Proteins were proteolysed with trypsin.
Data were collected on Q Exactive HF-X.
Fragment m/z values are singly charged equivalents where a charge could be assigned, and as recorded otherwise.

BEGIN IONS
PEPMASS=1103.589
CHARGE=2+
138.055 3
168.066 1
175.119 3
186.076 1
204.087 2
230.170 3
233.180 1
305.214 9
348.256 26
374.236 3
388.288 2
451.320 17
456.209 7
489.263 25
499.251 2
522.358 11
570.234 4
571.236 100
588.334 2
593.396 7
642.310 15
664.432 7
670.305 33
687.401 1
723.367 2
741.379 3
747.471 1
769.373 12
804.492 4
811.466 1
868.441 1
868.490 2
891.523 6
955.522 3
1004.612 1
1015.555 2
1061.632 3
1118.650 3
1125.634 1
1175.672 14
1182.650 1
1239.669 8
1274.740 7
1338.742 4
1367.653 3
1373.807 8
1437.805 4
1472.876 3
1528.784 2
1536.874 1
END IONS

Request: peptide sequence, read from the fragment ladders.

Converting the precursor at m/z 1103.589 (2+) to neutral mass gives 2205.163 Da.

y-ion series, C-terminus onward, starting at 19.018 (water plus a proton):
y1 451.320: +432.302 = K(+304.21)
y2 522.358: +71.038 = A
y3 593.396: +71.038 = A
y4 664.432: +71.036 = A
y5 811.466: +147.034 = M(+15.99)
y6 868.490: +57.024 = G
y7 955.522: +87.032 = S
y9 1125.634: +170.112 = possibly A + V, or G + L/I
y10 1182.650: +57.016 = G
y11 1239.669: +57.019 = G
y12 1338.742: +99.073 = V
y13 1437.805: +99.063 = V
y14 1536.874: +99.069 = V
Subtracting the last y ion from MH+: 669.30 = an unassigned stretch

b series, N-terminal end first, starting from the mass of a proton (1.007):
b1 456.209: +455.202 = C(+47.98) with the terminal +304.21
b2 571.236: +115.027 = D
b3 670.305: +99.069 = V
b4 769.373: +99.068 = V
b5 868.441: +99.068 = V

Result: (tmtpro)-C(triox)DVVVVGG[170.112]SGM(ox)AAAK(tmtpro), incomplete where a mass is shown.

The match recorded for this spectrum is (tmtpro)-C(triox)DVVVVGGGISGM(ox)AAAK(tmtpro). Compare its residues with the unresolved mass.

170.112 Da is GI, whose residues add up to 170.106.
Its calculated mass is 2205.163 Da, and the precursor gives 2205.163.

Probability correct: 0.90
Fragment ions: b(2) 571.236; b(3) 670.305; y(1) 451.320; a(3) 642.310; y(11)-CH4SO 1175.672; b(4) 769.373; y(2) 522.358; tag ion 305.214; y(11) 1239.669; y(13)-CH4SO 1373.807; y(3) 593.396; y(12)-CH4SO 1274.740; y(4) 664.432; b(1) 456.209; y(7)-CH4SO 891.523; y(12) 1338.742; y(6)-CH4SO 804.492; y(13) 1437.805; y(14)-CH4SO 1472.876; y(10)-CH4SO 1118.650; y(7) 955.522; a(4) 741.379; y(9)-CH4SO 1061.632; y(6) 868.490; y(5)-CH4SO 747.471; y(10) 1182.650; b(5) 868.441; y(14) 1536.874; y(8)-CH4SO 1004.612; y(5) 811.466; y(9) 1125.634